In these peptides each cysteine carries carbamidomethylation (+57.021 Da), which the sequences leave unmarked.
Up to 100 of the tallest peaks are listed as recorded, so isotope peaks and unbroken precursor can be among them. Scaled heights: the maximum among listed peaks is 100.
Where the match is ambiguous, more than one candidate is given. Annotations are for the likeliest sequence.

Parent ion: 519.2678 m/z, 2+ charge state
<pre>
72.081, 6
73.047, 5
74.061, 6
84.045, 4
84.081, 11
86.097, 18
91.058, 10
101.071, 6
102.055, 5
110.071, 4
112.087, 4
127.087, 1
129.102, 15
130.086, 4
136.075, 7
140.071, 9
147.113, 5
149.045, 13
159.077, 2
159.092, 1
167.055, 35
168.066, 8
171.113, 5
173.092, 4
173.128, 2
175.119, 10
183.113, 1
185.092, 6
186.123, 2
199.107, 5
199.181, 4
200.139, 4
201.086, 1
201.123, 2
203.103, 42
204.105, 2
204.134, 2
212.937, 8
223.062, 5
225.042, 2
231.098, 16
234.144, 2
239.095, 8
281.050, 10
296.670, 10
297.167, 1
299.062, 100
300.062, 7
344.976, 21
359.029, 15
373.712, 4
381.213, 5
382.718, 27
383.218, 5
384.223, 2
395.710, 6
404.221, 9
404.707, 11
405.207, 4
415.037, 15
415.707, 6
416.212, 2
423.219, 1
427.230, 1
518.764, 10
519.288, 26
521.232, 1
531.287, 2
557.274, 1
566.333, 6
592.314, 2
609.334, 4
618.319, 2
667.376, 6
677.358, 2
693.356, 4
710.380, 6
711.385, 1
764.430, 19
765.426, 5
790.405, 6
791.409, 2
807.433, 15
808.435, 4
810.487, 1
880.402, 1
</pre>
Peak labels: 147.113 [y1]; 234.144 [y2]; 381.213 [y3]; 609.334 [y5]; 710.380 [y6]; 807.433 [y7]; 404.221 [y7^2]; 231.098 [b2]; 129.102 [y1-H2O]; 130.086 [y1-NH3]; 693.356 [y6-NH3]; 790.405 [y7-NH3]; 395.710 [y7-NH3^2]; 74.061 [a1]; 203.103 [a2]; 427.230 [internal PTGK[Carbamyl]]; 84.045 [imm E-H2O]; 84.081 [imm K-NH3]; 102.055 [imm E]; 204.105 [a2 13C]; 711.385 [y6 13C]; 791.409 [y7-NH3 13C]; 808.435 [y7 13C]
Rank 1: TEPTGK[Carbamyl]FSK
Certainty: 0.90
Mods: carbamylation on K6
Formula: C45H72N12O16
Monoisotopic mass: 1036.5189 Da
Share of listed intensity explained: 25%
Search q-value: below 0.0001
From protein: Uncharacterized protein (DPMN_121836, A0A9D4GNJ1)
Location: 107-115
Protein's organism: Dreissena polymorpha
Observed mass: 1036.521 Da
Order not shown by the fragments: T1-E2, G5-K6

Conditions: The sample material stems from Dreissena polymorpha. Digestion: trypsin. The spectra were recorded on Q Exactive HF.